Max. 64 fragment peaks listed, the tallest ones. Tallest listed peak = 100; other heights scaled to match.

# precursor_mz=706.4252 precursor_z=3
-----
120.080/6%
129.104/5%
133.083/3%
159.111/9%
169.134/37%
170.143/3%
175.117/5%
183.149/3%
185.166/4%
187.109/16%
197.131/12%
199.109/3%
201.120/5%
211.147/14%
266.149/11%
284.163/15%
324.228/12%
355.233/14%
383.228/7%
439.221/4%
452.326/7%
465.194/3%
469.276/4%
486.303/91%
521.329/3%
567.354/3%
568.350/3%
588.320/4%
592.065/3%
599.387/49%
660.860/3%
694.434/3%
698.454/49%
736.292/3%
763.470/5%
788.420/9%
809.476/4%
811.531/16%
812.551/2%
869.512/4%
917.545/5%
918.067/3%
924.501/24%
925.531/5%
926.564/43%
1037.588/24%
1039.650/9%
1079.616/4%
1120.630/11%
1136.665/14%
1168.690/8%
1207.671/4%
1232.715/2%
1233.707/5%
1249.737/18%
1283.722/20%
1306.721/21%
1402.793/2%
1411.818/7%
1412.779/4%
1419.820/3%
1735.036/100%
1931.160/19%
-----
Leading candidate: VSPVPLLKDELDIVIPTIR
Estimated probability: 99%
Molecular formula: C98H169N23O28
Error: +1.4 ppm
Explained intensity: 66%
Bond coverage: 13 of 18
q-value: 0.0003
Neutral mass: 2116.254 Da
Ion assignments: 159.111 a2; 175.117 y1; 187.109 b2; 199.109 int(PT); 266.149 b3-H2O; 284.163 b3; 324.228 int(PLL); 355.233 a4; 383.228 b4; 469.276 y4-NH3; 486.303 y4; 599.387 y5; 698.454 y6; 811.531 y7; 917.545 y16++; 926.564 y8; 1039.650 y9; 1168.690 y10; 1283.722 y11; 1306.721 b12; 1402.793 b13-NH3; 1411.818 y12; 1419.820 b13; 1735.036 y15; 1931.160 y17

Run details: The specimen is from Cucumis melo var. momordica. The study characterises the proteome of extracellular vesicles isolated from melon phloem sap and asks how it changes in response to aphid infestation. Vesicle samples from aphid-infested and non-infested plants were analysed; each run holds two pooled samples, with two runs per condition. Digestion of the proteins employed trypsin. For these measurements the instrument was TripleTOF 5600.